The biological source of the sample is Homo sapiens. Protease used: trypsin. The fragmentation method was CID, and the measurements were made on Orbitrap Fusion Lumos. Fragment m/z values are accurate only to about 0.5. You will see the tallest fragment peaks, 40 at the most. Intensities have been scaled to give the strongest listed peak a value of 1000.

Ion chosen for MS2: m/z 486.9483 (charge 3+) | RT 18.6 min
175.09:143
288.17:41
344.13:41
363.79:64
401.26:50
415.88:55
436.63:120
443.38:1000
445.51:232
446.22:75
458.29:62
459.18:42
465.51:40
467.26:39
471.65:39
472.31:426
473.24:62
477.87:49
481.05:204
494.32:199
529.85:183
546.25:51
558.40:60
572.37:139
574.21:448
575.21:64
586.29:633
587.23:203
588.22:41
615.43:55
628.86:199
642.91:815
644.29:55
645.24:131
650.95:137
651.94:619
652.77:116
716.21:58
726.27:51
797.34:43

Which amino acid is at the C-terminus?
Arginine (R)

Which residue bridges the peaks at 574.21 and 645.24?
The difference is 71.03, which corresponds to alanine (A), residue mass 71.04.

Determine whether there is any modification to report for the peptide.
Yes, list a TMT 6/10/11-plex tag on the N-terminus.

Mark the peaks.
175.09	y1
288.17	y2
401.26	y3
472.31	y4
443.38	y8(2+)
558.40	y10(2+)
344.13	b1
574.21	b3
645.24	b4
716.21	b5
436.63	b6(2+)
494.32	b7(2+)
529.85	b8(2+)
586.29	b9(2+)
642.91	b10(2+)
797.34	y7-NH3
546.25	a3
481.05	precursor-H2O(3+)
473.24	y4 isotope
575.21	b3 isotope

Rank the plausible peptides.
[+229.1629]-NTEAARDAILR
Estimated probability: 99%
Not ruled out: none in contention

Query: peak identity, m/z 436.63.
The m/z 436.63 peak is b6(2+), meaning the first 6 residues (NTEAAR), charge 2+.